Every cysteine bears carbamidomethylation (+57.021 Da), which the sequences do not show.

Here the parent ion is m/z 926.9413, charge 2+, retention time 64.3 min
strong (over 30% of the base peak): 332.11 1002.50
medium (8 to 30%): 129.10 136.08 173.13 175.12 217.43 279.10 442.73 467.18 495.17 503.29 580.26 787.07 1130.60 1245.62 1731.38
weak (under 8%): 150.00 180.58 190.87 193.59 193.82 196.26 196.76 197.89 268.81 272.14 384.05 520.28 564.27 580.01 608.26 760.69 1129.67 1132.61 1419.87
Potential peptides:
1. TDDYLDKPCIETINR 99%
Chemical formula: C78H125N21O29S
Calculated mass: 1851.8673 Da
Error: +0.4 ppm
Measured neutral mass: 1851.868 Da
Assigned peaks:
y8: 1002.50
b3: 332.11
a4: 467.18
y9: 1130.60
y10: 1245.62
b4: 495.17
y4: 503.29
y1: 175.12
a5: 580.26
DY internal: 279.10
imm. Y: 136.08
b5: 608.26
YLDK internal: 520.28
y2-NH3: 272.14

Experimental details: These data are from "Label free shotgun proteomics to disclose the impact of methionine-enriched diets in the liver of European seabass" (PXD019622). Species sampled: Dicentrarchus labrax. The sample: material: liver; time: 85 days of feeding. The proteins underwent trypsin digestion. Instrument of acquisition: Q Exactive.